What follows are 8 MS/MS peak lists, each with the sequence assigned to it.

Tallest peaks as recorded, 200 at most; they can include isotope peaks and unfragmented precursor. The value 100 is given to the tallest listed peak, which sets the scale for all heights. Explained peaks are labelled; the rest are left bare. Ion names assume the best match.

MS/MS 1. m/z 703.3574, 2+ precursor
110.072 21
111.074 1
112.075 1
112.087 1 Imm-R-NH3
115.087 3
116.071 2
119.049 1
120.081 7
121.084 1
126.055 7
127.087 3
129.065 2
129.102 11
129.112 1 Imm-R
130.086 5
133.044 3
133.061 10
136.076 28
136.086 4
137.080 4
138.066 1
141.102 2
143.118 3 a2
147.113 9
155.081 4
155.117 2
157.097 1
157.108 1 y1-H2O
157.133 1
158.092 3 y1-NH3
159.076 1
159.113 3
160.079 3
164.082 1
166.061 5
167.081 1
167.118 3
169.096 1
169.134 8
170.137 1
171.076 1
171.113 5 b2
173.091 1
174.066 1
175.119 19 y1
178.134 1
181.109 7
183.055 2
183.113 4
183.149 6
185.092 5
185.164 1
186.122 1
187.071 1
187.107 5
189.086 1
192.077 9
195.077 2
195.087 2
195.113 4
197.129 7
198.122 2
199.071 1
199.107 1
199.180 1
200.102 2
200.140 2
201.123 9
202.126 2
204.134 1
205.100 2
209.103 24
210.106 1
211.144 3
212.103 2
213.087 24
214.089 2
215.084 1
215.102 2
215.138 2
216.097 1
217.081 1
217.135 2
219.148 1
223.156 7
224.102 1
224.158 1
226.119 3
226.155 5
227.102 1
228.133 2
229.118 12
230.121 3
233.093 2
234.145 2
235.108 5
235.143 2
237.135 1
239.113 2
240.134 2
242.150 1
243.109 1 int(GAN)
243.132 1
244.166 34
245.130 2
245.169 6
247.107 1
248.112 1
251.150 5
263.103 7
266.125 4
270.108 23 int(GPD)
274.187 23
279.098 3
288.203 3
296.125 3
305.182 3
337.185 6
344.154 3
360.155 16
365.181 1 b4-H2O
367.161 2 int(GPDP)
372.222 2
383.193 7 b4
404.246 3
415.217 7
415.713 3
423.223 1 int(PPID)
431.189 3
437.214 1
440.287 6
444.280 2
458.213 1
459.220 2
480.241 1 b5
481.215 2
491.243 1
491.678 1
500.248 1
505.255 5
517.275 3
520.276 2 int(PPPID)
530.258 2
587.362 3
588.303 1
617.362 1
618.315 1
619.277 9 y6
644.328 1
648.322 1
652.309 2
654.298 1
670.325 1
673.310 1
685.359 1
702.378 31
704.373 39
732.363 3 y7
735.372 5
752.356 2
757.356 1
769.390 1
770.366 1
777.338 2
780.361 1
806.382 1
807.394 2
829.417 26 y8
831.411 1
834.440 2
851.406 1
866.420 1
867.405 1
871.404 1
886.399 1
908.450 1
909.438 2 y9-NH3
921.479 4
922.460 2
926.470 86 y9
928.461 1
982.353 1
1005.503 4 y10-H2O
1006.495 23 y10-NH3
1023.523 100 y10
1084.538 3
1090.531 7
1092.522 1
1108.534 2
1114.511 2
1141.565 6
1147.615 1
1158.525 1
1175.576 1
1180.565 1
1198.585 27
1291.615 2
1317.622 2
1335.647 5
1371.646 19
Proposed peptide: IGPDPPPIDGANSR (firm)

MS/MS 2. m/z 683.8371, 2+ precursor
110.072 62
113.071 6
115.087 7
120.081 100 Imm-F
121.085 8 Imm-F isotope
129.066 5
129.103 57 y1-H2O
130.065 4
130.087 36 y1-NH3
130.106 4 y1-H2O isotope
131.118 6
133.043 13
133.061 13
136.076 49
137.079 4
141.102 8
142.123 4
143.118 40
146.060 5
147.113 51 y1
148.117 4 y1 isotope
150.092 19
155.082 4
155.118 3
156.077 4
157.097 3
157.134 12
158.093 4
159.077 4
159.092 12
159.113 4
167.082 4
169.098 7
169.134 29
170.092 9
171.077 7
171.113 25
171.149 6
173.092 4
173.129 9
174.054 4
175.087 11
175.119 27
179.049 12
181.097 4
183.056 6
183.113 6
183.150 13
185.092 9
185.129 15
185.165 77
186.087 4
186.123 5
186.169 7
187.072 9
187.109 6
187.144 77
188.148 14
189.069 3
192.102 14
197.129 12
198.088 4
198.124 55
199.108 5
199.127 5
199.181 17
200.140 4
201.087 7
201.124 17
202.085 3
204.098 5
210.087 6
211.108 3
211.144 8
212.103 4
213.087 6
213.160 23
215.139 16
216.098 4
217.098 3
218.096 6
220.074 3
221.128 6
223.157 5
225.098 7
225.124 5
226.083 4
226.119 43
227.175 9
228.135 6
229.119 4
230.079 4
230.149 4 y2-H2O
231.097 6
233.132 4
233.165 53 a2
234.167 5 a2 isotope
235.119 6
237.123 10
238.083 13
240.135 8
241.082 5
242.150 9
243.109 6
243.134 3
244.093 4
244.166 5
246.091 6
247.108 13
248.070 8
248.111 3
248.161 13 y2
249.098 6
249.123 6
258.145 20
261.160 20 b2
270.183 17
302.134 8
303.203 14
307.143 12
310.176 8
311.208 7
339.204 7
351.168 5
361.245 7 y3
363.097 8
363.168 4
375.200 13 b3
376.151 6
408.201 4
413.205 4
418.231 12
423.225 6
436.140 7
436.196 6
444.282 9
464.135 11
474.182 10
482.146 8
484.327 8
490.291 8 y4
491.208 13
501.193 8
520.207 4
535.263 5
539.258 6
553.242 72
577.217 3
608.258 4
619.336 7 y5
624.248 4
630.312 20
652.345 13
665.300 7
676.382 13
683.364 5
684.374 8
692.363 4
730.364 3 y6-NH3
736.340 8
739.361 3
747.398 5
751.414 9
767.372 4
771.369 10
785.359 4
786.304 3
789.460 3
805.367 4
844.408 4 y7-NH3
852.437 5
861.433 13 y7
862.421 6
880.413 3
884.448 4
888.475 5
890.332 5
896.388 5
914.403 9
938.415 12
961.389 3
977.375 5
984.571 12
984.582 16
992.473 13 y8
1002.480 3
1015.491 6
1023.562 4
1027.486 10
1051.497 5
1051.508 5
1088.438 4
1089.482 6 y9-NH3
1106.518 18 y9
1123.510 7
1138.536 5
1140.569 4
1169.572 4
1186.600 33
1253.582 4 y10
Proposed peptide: IFNMNQEELTK (firm)

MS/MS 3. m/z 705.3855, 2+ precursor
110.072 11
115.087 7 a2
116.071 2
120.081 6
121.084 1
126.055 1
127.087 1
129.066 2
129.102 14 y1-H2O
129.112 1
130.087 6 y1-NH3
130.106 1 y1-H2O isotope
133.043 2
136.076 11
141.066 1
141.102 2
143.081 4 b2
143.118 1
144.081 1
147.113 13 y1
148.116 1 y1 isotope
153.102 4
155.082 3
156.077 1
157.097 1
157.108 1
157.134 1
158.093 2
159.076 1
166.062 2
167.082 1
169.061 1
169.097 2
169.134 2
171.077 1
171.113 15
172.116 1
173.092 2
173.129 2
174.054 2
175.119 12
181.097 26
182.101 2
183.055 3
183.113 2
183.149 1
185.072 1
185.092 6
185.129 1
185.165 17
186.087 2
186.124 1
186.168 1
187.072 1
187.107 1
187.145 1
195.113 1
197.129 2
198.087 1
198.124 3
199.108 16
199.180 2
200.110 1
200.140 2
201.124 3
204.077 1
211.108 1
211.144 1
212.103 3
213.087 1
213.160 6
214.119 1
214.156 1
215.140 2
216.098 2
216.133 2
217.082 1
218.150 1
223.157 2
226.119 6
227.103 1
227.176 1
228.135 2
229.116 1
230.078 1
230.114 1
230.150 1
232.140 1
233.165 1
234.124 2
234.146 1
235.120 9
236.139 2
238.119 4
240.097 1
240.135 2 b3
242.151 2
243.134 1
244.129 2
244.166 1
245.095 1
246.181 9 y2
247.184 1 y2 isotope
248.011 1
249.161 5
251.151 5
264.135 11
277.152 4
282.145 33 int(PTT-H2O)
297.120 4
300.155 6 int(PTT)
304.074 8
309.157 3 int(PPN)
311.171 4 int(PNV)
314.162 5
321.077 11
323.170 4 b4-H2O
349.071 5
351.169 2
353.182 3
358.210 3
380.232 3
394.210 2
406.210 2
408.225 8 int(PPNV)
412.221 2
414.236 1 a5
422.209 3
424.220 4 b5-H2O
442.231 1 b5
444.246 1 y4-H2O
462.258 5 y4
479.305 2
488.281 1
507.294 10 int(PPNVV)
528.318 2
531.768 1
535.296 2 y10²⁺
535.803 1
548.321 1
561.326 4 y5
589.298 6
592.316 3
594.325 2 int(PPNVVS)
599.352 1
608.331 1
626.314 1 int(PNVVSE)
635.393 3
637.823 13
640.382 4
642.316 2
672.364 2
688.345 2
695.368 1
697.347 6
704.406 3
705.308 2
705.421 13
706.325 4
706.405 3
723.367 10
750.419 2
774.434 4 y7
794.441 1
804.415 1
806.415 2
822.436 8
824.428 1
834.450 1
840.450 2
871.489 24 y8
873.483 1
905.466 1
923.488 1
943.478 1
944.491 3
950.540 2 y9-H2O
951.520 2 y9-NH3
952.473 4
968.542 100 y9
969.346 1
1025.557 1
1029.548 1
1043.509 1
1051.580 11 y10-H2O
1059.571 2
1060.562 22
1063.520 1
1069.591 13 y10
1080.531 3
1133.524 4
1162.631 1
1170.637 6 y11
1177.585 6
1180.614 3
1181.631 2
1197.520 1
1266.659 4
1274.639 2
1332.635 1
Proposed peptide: AAPTTPPNVVSEVK (firm)

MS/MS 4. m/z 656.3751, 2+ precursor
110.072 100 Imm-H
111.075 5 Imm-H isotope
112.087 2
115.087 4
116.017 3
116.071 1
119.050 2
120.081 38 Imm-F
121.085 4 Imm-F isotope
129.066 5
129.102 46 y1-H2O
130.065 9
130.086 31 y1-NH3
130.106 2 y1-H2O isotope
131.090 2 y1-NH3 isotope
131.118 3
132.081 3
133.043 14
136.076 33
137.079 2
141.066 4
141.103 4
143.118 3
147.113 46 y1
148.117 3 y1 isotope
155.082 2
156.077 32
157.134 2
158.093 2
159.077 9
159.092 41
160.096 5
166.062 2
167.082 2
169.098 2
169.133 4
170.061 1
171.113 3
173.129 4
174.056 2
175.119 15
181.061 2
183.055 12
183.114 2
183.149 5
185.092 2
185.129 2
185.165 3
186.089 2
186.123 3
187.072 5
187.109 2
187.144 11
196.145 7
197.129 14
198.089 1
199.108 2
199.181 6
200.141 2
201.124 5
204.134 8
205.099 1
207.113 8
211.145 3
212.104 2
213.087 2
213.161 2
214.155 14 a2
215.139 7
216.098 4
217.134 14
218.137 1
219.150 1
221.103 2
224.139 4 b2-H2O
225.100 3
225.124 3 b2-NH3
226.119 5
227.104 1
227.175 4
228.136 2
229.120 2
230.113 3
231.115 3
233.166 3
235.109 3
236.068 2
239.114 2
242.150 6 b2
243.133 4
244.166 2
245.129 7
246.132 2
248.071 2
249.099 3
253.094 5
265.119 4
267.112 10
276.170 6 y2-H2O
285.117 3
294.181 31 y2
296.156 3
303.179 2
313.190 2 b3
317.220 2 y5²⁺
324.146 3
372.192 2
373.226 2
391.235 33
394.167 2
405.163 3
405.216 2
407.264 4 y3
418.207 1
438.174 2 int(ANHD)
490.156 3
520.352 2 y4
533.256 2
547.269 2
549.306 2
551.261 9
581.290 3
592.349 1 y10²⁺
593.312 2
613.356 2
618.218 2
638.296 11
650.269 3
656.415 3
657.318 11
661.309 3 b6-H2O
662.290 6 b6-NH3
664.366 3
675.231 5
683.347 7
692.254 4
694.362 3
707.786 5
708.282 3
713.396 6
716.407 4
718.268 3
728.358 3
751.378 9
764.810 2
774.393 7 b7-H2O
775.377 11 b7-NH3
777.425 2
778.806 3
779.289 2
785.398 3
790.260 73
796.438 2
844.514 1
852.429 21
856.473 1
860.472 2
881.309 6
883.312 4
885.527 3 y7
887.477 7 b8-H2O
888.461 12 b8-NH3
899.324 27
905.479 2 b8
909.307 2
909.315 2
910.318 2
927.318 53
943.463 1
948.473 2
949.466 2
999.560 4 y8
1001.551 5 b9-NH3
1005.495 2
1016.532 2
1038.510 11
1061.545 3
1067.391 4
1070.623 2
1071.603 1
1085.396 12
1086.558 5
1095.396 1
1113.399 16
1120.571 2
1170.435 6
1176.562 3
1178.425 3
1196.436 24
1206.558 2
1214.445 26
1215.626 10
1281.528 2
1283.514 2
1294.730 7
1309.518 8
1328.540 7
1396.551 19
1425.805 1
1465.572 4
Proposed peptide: QLANHDLLLFK (firm)

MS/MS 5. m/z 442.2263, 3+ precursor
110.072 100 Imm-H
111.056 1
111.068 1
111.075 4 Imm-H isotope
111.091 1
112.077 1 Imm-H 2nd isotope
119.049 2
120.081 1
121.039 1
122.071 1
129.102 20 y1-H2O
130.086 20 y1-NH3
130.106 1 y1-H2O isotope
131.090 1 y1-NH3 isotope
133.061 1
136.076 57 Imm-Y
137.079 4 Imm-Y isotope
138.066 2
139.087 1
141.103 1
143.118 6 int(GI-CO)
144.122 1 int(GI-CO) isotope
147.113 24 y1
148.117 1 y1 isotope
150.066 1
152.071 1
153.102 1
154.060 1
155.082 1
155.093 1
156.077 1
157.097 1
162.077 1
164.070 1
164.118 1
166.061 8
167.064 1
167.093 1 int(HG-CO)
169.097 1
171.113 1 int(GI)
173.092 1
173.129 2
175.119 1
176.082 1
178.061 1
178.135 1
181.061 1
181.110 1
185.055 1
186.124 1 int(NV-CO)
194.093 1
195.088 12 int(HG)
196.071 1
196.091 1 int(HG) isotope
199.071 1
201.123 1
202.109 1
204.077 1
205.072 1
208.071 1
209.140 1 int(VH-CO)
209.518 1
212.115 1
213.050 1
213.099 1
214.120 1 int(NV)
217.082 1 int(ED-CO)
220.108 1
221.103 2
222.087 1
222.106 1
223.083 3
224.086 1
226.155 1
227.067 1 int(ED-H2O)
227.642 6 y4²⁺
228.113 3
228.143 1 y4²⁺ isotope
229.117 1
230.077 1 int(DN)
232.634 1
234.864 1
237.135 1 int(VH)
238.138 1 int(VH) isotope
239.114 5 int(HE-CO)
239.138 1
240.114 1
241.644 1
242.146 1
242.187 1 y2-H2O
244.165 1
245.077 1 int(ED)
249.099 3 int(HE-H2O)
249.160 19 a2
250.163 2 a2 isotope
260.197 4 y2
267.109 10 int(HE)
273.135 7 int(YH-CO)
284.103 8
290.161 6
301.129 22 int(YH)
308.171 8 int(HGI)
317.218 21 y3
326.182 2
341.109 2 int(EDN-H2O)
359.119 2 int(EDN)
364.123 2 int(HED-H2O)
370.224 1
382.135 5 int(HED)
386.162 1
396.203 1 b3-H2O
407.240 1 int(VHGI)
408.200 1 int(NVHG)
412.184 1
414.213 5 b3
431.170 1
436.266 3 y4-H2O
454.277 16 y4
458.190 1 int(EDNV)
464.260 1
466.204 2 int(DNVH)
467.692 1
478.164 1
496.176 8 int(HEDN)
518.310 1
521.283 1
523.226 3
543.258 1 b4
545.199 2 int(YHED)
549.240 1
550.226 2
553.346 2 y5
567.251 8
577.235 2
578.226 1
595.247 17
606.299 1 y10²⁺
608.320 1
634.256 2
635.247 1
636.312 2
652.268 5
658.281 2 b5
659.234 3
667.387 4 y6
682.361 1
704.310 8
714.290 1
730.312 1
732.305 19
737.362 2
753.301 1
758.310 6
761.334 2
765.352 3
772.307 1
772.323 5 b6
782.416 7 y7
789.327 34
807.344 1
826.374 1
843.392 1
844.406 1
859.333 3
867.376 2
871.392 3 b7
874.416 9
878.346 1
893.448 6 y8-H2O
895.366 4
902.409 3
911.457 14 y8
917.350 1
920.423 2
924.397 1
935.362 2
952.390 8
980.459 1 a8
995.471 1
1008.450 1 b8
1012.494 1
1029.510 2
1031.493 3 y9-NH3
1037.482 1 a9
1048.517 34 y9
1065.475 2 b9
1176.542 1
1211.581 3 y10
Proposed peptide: IYHEDNVHGIK (firm)

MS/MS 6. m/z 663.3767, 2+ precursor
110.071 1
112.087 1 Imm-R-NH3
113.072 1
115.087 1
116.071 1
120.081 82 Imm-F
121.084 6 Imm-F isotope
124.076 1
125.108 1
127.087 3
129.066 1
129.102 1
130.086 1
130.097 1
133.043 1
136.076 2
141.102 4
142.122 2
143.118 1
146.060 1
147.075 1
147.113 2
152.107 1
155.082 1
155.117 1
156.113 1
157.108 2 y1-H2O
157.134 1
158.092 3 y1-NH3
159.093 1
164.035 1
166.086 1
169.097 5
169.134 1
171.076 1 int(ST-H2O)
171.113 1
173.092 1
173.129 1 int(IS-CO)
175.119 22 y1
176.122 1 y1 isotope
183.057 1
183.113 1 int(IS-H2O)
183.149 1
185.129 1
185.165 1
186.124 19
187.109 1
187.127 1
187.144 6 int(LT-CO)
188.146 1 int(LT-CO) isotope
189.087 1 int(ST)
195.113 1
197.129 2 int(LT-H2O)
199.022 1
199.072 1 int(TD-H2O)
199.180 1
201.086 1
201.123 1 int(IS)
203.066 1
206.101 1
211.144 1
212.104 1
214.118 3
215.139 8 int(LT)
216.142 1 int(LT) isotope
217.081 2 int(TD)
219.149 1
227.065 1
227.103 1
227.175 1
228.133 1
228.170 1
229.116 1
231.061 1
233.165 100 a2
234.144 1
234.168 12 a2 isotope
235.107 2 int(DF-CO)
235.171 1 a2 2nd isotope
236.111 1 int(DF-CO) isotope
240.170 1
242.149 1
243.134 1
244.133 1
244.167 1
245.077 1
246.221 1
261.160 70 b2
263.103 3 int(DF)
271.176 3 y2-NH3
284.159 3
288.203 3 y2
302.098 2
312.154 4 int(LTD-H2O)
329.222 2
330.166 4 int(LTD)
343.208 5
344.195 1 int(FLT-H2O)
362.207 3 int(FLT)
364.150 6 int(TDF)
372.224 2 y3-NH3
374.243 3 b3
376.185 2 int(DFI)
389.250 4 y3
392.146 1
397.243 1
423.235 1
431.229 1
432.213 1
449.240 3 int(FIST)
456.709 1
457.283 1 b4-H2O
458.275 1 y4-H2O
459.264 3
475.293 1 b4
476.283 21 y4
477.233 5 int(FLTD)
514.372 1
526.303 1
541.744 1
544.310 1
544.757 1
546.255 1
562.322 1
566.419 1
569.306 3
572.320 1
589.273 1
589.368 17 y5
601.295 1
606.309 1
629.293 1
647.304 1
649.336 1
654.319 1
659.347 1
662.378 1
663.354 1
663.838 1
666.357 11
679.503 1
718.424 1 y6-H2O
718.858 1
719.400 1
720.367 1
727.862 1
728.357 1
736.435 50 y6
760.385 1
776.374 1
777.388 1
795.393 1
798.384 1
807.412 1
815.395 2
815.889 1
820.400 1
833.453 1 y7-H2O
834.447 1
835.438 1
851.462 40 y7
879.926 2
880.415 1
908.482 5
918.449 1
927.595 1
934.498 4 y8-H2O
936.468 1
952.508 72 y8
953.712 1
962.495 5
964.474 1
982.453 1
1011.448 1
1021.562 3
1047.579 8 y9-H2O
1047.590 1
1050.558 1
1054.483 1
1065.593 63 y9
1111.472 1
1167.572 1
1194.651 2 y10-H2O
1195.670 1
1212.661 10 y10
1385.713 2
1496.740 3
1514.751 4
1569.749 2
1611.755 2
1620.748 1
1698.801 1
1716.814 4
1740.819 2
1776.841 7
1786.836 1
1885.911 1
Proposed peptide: LFLTDFISTLR (firm)

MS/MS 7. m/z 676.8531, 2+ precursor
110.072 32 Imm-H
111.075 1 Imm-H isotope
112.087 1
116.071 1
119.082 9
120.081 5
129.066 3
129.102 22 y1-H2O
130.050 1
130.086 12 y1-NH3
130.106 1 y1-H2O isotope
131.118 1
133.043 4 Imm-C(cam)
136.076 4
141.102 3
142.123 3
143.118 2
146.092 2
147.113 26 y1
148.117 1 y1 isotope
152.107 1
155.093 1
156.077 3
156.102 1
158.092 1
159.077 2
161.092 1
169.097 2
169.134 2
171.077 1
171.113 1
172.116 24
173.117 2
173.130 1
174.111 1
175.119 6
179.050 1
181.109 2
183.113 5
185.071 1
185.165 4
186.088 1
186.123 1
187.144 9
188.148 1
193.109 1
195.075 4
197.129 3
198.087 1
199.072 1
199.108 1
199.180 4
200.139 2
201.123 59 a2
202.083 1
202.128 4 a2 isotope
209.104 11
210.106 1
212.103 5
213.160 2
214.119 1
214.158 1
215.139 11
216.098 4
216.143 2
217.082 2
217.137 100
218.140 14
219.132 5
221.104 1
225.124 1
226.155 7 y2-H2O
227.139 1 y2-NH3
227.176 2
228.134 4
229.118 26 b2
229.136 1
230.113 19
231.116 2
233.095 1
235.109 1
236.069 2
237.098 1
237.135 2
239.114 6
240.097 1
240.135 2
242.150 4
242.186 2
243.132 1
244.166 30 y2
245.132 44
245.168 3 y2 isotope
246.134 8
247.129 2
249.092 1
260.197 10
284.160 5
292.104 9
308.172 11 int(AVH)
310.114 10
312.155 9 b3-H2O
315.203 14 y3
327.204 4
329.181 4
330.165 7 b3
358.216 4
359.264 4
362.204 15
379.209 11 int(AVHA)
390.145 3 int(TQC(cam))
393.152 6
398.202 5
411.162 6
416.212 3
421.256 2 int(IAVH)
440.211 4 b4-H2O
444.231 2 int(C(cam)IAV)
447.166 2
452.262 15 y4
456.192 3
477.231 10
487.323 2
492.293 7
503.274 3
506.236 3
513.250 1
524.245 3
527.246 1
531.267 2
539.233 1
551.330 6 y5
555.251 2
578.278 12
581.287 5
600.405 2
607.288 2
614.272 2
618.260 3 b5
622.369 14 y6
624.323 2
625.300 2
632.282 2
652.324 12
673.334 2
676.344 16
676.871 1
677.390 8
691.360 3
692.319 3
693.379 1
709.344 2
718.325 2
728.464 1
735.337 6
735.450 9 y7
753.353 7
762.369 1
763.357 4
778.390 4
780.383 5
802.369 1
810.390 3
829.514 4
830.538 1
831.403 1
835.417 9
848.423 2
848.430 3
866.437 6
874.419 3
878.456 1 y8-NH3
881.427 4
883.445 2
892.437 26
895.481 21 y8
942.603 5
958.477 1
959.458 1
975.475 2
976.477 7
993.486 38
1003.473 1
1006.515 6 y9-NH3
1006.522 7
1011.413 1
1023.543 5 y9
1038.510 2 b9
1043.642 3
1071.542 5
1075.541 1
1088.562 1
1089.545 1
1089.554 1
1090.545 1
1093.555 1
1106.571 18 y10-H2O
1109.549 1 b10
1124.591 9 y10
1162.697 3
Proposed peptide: DLTQC(cam)IAVHAPK (firm)

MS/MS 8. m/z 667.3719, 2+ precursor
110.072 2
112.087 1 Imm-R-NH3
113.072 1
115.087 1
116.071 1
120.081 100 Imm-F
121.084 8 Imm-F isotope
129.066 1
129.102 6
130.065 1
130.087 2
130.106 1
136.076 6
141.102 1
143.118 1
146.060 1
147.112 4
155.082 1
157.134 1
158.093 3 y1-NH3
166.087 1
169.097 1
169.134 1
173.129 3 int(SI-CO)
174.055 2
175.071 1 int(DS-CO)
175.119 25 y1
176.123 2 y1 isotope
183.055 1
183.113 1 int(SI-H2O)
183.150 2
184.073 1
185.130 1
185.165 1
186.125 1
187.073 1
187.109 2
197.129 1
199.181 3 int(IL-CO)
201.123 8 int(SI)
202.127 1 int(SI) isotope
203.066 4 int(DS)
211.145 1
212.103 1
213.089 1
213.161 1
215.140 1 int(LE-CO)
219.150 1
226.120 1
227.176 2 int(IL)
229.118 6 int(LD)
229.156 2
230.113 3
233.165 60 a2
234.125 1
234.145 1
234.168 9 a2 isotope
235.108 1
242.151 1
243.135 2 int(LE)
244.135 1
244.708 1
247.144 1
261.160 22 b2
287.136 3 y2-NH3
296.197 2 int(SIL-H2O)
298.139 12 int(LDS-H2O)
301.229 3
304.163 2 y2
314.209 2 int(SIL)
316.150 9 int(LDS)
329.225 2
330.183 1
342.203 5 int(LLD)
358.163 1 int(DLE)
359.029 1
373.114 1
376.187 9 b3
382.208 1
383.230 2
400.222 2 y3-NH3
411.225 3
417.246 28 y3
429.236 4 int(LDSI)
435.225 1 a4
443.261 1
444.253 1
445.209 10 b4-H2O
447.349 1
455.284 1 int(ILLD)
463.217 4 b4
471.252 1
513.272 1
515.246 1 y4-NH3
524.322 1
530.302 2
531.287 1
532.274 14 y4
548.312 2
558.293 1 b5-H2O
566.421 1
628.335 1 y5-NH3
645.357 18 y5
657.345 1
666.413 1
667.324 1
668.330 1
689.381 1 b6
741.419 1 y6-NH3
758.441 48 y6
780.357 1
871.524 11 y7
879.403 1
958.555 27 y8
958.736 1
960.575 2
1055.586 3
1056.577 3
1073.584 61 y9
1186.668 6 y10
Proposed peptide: FLDSILLDLER (firm)

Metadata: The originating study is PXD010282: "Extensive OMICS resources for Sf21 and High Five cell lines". Organisms in this study: Spodoptera frugiperda and Trichoplusia ni. Enzymatic digestion was performed using trypsin. The software merged each recognised isotope cluster into one peak at charge 1.